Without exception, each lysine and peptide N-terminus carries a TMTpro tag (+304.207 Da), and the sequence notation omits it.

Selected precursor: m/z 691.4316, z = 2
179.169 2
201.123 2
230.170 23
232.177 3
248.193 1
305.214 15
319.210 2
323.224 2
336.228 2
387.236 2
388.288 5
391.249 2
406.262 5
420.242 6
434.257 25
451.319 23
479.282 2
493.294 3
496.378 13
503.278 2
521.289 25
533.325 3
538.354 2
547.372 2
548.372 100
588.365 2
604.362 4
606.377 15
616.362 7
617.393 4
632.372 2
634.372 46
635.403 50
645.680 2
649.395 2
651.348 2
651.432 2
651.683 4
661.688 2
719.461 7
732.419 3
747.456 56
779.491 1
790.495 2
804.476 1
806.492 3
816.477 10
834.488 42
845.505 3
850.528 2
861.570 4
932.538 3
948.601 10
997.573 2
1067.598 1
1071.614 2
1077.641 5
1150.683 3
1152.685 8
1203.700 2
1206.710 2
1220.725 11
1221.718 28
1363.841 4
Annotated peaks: {"451.32": "y1 +K", "548.37": "y2 +P", "635.40": "y3 +S", "861.57": "y5 +LI", "948.60": "y6 +S", "434.26": "b1 +E", "521.29": "b2 +S", "634.37": "b3 +L", "747.46": "b4 +I", "834.49": "b5 +S", "617.39": "y3-H2O", "503.28": "b2-H2O", "616.36": "b3-H2O", "816.48": "b5-H2O", "406.26": "a1", "493.29": "a2", "606.38": "a3", "719.46": "a4", "806.49": "a5", "201.12": "internal SL", "305.21": "intact tag"}
Rank 1: ESLISPK (80%) or ESIISPK (20%)
Leucine and isoleucine cannot be told apart here.
Measured neutral mass: 1380.849 Da

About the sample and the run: Sample organism: Mus musculus. Recorded for this sample: strain: C57BL/6J; genotype: wild type; mixed in run: ages 6, 15, 24 and 30 months. Cleaved with trypsin. Measured on Orbitrap Fusion Lumos.